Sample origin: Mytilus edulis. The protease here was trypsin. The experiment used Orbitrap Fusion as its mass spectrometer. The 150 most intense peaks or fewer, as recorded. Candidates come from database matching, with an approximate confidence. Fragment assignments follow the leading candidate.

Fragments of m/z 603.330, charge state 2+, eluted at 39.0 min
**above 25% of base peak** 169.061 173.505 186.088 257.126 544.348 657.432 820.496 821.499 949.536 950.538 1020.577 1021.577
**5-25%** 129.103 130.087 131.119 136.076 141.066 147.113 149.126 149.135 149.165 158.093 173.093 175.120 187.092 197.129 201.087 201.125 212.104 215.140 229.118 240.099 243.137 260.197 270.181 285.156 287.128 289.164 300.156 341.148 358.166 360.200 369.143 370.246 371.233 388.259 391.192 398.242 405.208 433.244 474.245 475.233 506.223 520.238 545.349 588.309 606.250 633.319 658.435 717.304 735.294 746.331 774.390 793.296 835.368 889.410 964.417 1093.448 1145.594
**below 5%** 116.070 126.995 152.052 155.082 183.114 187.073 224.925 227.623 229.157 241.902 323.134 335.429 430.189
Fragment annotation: 147.113 [y1 +K] | 260.197 [y2 +I] | 388.259 [y3 +Q] | 544.348 [y4 +K(fo)] | 657.432 [y5 +L] | 820.496 [y6 +Y] | 949.536 [y7 +E] | 1020.577 [y8 +A] | 186.088 [b2 +AN] | 257.126 [b3 +A] | 129.103 [y1-H2O] | 130.087 [y1-NH3] | 370.246 [y3-H2O] | 371.233 [y3-NH3] | 169.061 [b2-NH3] | 240.099 [b3-NH3] | 369.143 [b4-NH3] | 158.093 [a2] | 173.093 [internal AE-CO] | 201.087 [internal AE] | 270.181 [internal LK(fo)] | 285.156 [internal K(fo)Q] | 398.242 [internal LK(fo)Q] | 433.244 [internal YLK(fo)] | 136.076 [Imm-Y] | 187.092 [b2 isotope] | 545.349 [y4 isotope] | 658.435 [y5 isotope] | 821.499 [y6 isotope] | 950.538 [y7 isotope] | 1021.577 [y8 isotope]
Candidates, best first:
#1 ANAEYLK(fo)QIK (confidence 0.90)
PTMs: formylation on K7; Formula: C54H88N14O17; Calculated monoisotopic mass: 1204.6452 Da; Backbone bonds with an ion: 8 of 9; Protein match: Paramyosin (MEDL_24660, A0A8S3RM96); Measured neutral mass: 1204.645 Da